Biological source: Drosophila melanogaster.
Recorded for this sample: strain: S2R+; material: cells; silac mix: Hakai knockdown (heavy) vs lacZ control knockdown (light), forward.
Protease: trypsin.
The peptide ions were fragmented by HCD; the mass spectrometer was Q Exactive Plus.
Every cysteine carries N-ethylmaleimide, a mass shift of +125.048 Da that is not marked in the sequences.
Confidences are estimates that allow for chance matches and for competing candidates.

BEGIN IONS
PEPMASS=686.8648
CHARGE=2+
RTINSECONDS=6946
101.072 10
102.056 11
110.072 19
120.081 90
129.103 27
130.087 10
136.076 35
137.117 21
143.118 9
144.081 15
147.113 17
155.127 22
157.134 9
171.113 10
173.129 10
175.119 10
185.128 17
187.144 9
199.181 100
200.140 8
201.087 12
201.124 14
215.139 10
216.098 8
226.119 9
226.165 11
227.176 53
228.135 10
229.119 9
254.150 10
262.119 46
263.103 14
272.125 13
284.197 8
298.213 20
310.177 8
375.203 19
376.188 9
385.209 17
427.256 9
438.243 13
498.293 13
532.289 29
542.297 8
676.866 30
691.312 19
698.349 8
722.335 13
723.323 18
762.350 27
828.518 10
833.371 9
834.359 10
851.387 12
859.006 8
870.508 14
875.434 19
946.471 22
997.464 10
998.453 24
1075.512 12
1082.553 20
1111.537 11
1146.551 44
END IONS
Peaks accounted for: 199.181 [a2]; 120.081 [immonium F]; 227.176 [b2]; 1146.551 [y10]; 136.076 [immonium Y]; 762.350 [y6]; 129.103 [y1-H2O]; 946.471 [y8]; 1082.553 [y10-CH4SO]; 298.213 [b3]; 691.312 [y5]; 875.434 [y7]; 185.128 [internal IA]; 385.209 [internal IAEA]; 147.113 [y1]; 272.125 [internal AEA]; 498.293 [b5]; 1075.512 [y9]; 201.087 [internal AE]; 102.056 [immonium E]; 130.087 [y1-NH3]; 427.256 [b4]; 157.134 [internal IA-CO]; 698.349 [y6-CH4SO]; 310.177 [y2]
Call: IIAEALASFM(ox)YK (99%)
Mods: oxidation on M10 | Formula: C64H101N13O18S | Calculated mass: 1371.7108 Da | Bond coverage: 8 of 11